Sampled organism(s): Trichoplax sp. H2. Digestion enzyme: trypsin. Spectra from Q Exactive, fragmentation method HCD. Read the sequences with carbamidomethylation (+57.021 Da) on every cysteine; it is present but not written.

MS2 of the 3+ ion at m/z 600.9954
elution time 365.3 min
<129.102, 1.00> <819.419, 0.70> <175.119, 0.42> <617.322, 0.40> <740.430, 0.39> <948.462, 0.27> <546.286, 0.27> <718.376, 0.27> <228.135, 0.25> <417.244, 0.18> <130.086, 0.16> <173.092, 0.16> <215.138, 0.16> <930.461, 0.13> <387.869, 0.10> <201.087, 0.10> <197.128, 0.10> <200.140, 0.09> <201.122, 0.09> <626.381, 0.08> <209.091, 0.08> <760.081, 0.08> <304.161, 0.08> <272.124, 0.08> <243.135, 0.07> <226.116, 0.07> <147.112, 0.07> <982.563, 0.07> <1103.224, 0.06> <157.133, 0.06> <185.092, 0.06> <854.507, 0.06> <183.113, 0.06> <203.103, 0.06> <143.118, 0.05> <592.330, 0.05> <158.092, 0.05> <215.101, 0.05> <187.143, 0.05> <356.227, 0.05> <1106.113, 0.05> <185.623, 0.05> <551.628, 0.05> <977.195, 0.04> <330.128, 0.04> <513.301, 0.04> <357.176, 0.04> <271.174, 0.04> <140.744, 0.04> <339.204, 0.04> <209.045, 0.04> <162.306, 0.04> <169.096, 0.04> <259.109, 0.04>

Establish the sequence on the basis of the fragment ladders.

The uncharged mass of the precursor at m/z 600.9954 (3+) is 1799.964 Da.

Beginning at water plus a proton (19.018), read the y ions from the C-terminus:
y1 175.119: +156.101 = R
y2 304.161: +129.042 = E
y3 417.244: +113.083 = L/I
y4 546.286: +129.042 = E
y5 617.322: +71.036 = A
y6 718.376: +101.054 = T
y7 819.419: +101.043 = T
y8 948.462: +129.043 = E
Remainder from the last y ion to MH+: 852.51 = an unread stretch

The b ions, taken from the N-terminus, build up from a proton (1.007):
b? 513.301: +512.294 = an unread stretch
b? 626.381: +113.080 = L/I
b? 740.430: +114.049 = N
b? 982.563: +242.133 = possibly E + L/I, or K + N

Across the two ladders, b 740.430 to the complement of y 948.462: 113.09 = L/I

Result: [gap 512.294]LNLETTAELER, incomplete where a mass is shown. Any L could be I.

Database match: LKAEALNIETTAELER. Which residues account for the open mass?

LKAEA weighs 512.296, for the gap of 512.294.
Calculated mass 1799.963 Da; observed 1799.964 Da.

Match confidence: confident
What each peak is: 158.092 (y1-NH3); 173.092 (int(TA)); 175.119 (y1); 185.092 (int(TT-H2O)); 200.140 (int(KA)); 201.087 (int(AE)); 203.103 (int(TT)); 215.138 (int(IE-CO)); 228.135 (int(LN)); 243.135 (int(IE)); 272.124 (int(AEA)); 304.161 (y2); 357.176 (int(NIE)); 417.244 (y3); 513.301 (b5); 546.286 (y4); 617.322 (y5); 626.381 (b6); 718.376 (y6); 740.430 (b7); 819.419 (y7); 930.461 (y8-H2O); 948.462 (y8); 982.563 (b9)